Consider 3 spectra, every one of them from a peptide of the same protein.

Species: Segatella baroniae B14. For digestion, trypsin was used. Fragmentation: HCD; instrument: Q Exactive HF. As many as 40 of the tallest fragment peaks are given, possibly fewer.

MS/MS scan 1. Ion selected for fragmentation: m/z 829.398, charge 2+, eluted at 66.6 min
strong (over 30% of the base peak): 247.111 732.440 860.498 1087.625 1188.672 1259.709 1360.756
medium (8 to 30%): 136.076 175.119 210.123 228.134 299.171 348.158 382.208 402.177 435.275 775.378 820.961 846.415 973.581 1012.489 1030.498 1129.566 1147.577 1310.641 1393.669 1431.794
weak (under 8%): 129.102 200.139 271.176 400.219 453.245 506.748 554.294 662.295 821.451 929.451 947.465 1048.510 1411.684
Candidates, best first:
1. TYHPYLATTVYTPM - very strong
What each peak is:
247.111 → y2
136.076 → Y immonium
1129.566 → b10-H2O
402.177 → b3
1030.498 → b9-H2O
846.415 → b7
1310.641 → b11
1147.577 → b10
348.158 → y3
1393.669 → y12
775.378 → b6
1048.510 → b9
1411.684 → b12
947.465 → b8
929.451 → b8-H2O
662.295 → b5

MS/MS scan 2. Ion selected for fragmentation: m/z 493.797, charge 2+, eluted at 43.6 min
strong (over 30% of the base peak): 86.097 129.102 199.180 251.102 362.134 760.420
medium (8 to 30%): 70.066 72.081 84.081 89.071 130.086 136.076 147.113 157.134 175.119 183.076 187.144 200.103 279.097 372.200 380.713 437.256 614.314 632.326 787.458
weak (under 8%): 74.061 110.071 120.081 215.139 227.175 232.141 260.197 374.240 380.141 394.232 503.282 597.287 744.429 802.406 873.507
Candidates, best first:
1. LLKEENLK - very strong
What each peak is:
86.097 → L/I immonium
129.102 → y1-H2O
199.180 → a2
760.420 → y6
632.326 → y5
380.713 → y6^2+
84.081 → K-NH3 immonium
147.113 → y1
437.256 → y7^2+
372.200 → y6-NH3^2+
130.086 → y1-NH3
614.314 → y5-H2O
227.175 → b2
873.507 → y7
503.282 → y4
260.197 → y2
374.240 → y3

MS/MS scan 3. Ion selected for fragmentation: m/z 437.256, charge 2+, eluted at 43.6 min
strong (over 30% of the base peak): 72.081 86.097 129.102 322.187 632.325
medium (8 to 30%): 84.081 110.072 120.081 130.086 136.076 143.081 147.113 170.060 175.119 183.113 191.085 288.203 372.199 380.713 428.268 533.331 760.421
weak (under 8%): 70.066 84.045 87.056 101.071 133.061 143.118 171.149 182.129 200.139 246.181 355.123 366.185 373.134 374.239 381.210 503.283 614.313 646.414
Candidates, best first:
1. LKEENLK - very strong
What each peak is:
129.102 → y1-H2O
86.097 → L/I immonium
632.325 → y5
84.081 → K-NH3 immonium
147.113 → y1
380.713 → y6^2+
130.086 → y1-NH3
372.199 → y6-NH3^2+
760.421 → y6
355.123 → int EEN-H2O
614.313 → b5
87.056 → N immonium
373.134 → int EEN
84.045 → E-H2O immonium
374.239 → y3
503.283 → y4

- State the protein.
  Putative membrane protein (PBR_0437, D8DUF7).

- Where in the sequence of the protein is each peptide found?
  LLKEENLK (80-87), LKEENLK (81-87), TYHPYLATTVYTPM (622-635).

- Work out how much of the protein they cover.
  22 of 969 amino acid residues (2%).